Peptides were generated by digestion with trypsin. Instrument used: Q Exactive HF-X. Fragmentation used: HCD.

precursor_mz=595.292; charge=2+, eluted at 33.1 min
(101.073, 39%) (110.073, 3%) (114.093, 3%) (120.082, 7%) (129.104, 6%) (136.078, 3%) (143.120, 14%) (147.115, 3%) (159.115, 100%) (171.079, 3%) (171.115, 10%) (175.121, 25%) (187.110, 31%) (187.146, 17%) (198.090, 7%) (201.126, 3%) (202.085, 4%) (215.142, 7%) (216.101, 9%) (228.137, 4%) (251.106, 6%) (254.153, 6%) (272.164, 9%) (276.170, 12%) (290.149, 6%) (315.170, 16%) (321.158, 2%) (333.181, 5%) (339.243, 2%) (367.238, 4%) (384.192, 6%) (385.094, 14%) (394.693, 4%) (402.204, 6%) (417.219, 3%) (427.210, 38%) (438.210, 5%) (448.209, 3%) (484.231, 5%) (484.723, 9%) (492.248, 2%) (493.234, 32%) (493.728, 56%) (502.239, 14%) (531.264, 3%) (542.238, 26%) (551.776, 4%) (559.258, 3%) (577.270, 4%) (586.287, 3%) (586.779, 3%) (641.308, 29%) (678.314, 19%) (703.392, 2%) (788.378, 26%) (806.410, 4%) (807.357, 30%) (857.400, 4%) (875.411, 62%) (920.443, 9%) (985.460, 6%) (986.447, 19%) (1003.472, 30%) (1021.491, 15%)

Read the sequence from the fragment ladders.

Precursor neutral mass is 1188.569 Da (m/z 595.292, charge state 2+).

Reading from the C-terminal end, the y series starts at water plus a proton (19.018):
y1 175.121: +156.103 = R
y2 290.149: +115.028 = D
y3 427.210: +137.061 = H
y4 542.238: +115.028 = D
y5 641.308: +99.070 = V
y6 788.378: +147.070 = F
y7 875.411: +87.033 = S
y8 1003.472: +128.061 = Q
Interval from the last y ion to the full peptide (MH+): 186.10 = maybe S + V; order not shown

b series, read from the N-terminus, starting from a proton (1.007):
b2 187.110: +186.103 = maybe S + V; order not shown
b3 315.170: +128.060 = Q
b4 402.204: +87.034 = S

Putting the steps together: (186.103 Da)QSFVDHDR. This is not a full sequence.

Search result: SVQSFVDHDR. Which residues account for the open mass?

Gap 186.103 -> SV (186.100)
Its calculated mass is 1188.552 Da, and the precursor gives 1188.569.

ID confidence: confident
Assigned peaks: 175.121 is y1 | 290.149 is y2 | 427.210 is y3 | 542.238 is y4 | 641.308 is y5 | 321.158 is y5++ | 788.378 is y6 | 394.693 is y6++ | 875.411 is y7 | 438.210 is y7++ | 1003.472 is y8 | 502.239 is y8++ | 551.776 is y9++ | 187.110 is b2 | 315.170 is b3 | 402.204 is b4 | 857.400 is y7-H2O | 985.460 is y8-H2O | 986.447 is y8-NH3 | 493.234 is y8-H2O++ | 493.728 is y8-NH3++ | 384.192 is b4-H2O | 531.264 is b5-H2O | 159.115 is a2 | 586.287 is parent-H2O++ | 586.779 is parent-NH3++ | 198.090 is internal QS-H2O | 216.101 is internal QS | 228.137 is internal VQ | 101.073 is imm(Q) | 110.073 is imm(H) | 120.082 is imm(F)